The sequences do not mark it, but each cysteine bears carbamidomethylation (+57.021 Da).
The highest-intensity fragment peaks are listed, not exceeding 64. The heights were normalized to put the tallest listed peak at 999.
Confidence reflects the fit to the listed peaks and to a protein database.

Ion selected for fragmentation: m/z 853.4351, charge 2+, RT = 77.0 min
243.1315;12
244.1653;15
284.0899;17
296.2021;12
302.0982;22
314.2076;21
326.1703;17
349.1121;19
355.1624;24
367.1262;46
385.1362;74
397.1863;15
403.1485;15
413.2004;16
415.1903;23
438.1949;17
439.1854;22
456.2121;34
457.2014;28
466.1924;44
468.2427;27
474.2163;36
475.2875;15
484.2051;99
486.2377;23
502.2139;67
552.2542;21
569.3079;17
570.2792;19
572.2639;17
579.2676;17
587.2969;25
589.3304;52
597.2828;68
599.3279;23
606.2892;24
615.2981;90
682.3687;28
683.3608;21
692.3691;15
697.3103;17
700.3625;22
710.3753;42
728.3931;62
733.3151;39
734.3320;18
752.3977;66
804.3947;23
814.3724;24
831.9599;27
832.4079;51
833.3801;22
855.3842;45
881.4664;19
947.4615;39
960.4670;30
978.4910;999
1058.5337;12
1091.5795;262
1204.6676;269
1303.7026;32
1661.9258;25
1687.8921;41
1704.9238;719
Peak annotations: 475.29 y4+, 589.33 y6+ +GG, 752.40 y7+ +Y, 978.49 y9+ +PE, 1091.58 y10+ +L, 1204.67 y11+ +L, 1303.70 y12+ +V, 302.10 b3+ +EGD, 403.15 b4+ +T, 502.21 b5+ +V, 615.30 b6+ +L, 728.39 b7+ +L, 960.47 y9-H2O+, 284.09 b3-H2O+, 385.14 b4-H2O+, 484.21 b5-H2O+, 597.28 b6-H2O+, 710.38 b7-H2O+, 474.22 a5+, 314.21 int(TVL)
Likeliest peptide: EGDTVLLPEYGGTQVK, very high
Mods: none
Measured neutral mass: 1704.856 Da

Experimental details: Material from Arabidopsis thaliana was analysed. Sample conditions: genotype: wild type; material: leaf; treatment: abscisic acid; time: 3 h; medium: soil; extract: persulfidated proteins (tag-switch, streptavidin enrichment). Digestion of the proteins employed trypsin. These spectra were measured on TripleTOF 5600.